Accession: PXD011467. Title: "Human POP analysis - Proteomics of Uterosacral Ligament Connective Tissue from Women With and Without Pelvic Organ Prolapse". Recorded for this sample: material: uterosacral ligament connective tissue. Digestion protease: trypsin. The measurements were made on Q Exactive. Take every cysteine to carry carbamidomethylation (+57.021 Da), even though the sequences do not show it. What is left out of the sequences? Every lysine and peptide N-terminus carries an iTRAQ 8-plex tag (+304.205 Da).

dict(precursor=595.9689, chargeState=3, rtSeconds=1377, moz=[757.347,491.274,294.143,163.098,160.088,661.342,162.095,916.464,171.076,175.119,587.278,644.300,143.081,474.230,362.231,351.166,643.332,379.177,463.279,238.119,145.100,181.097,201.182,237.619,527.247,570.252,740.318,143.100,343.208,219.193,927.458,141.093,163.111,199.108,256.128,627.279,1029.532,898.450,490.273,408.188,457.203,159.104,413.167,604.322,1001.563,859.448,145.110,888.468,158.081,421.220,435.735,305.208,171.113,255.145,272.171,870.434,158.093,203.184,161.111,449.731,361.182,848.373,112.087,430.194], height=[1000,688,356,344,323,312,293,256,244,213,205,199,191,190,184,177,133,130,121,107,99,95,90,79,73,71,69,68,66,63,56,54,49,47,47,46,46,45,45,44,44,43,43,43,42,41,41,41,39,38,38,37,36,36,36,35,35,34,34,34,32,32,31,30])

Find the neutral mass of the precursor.
It is 1784.885 Da, since (m/z − 1.00728) × 3 gives that value.

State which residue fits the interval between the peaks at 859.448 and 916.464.
The spacing of 57.016 matches glycine (G), whose residue mass is 57.021.

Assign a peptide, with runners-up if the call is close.
GEP[+15.9949]GPTGLP[+15.9949]GP[+15.9949]P[+15.9949]GER - 0.90

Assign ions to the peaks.
Imm-R-NH3 = 112.09, int(P[+15.9949]G-CO) = 143.08, y1-NH3 = 158.09, int(P[+15.9949]G) = 171.08, int(GL) = 171.11, y1 = 175.12, y3^2+ = 181.10, int(PT) = 199.11, y4^2+ = 237.62, int(GPT-H2O) = 238.12, int(GPT) = 256.13, y5^2+ = 294.14, y3 = 361.18, b1 = 362.23, y7^2+ = 379.18, int(P[+15.9949]P[+15.9949]GE) = 413.17, y4-NH3 = 457.20, a2 = 463.28, y4 = 474.23, b2 = 491.27, y5-NH3 = 570.25, y5 = 587.28, b3 = 604.32, y6-NH3 = 627.28, b4-H2O = 643.33, y6 = 644.30, b4 = 661.34, y7-NH3 = 740.32, y7 = 757.35, b6 = 859.45, y8 = 870.43, a7 = 888.47, b7-H2O = 898.45, b7 = 916.46, y9 = 927.46

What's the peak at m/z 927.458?
The ion observed at m/z 927.458 is y9. It represents the last 9 residues (GLPGPPGER), charge 1+.

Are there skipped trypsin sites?
Missed cleavages: none.

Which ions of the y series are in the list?
y1, y3, y4, y5, y6, y7, y8 and y9.

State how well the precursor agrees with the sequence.
Using the theoretical m/z of 595.9689, one obtains an error of +0.1 ppm.